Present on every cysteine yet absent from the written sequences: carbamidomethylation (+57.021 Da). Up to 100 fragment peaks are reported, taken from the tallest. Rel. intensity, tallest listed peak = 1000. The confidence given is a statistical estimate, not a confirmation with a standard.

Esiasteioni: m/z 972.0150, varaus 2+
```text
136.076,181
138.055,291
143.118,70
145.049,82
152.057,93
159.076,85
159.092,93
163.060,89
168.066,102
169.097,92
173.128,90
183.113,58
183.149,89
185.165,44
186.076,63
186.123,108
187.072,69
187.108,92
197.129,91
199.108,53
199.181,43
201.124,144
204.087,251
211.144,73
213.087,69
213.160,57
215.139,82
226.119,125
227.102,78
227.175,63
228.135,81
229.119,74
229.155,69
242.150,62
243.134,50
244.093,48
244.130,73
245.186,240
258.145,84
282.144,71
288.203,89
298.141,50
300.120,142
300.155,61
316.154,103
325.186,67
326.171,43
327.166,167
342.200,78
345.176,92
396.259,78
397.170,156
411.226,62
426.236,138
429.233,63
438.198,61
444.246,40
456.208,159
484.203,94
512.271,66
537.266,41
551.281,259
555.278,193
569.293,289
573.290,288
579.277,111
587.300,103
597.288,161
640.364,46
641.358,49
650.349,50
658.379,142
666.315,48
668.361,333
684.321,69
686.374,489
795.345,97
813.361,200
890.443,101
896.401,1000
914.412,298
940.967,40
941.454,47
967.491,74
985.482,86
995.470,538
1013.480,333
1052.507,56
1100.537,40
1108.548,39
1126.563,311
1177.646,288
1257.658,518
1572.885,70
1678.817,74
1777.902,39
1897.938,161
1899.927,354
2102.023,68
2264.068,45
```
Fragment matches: y2 +IL = 245.186 | y12 = 1257.658 | b2 +TG = 159.076 | b3 +V = 258.145 | b4 +S = 345.176 | b5 +V = 444.246 | b6 +E = 573.290 | b7 +I = 686.374 | y2-18 = 227.175 | b4-18 = 327.166 | b5-18 = 426.236 | b6-18 = 555.278 | b7-18 = 668.361 | a7 = 658.379 | int GVS-18 = 226.119 | int GVS = 244.130 | int PPS = 282.144 | int PSD = 300.120 | int VEI = 342.200 | int PPSD = 397.170 | int SVEI = 429.233 | int PPSDS = 484.203 | int PPSDSI = 597.288
Proposed sequence: TGVSVEIPPSDSISETVIL [90%]
Cleavages seen: 7 of 18
Source protein: Vigilin (Hdlbp, Q8VDJ3)
Specificity: one end was not made by the enzyme
Residues the ladder does not order: T1-G2, P8-V17

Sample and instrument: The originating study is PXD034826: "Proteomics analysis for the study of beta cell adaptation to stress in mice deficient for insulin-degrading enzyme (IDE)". Sample organism: Mus musculus. The study asks how deficiency of insulin-degrading enzyme (IDE) affects protein homeostasis and the unfolded protein response in pancreatic beta cells. Islets from three IDE knockout and three wild-type non-obese diabetic (NOD) mice were compared by label-free proteomics, each sample injected three times. Sample conditions: strain: NOD; material: pancreatic islets. Cleaved with trypsin. The peptides were measured on timsTOF. Peaks come from MaxQuant's processed lists, in which most multiply charged fragments are given as 1+.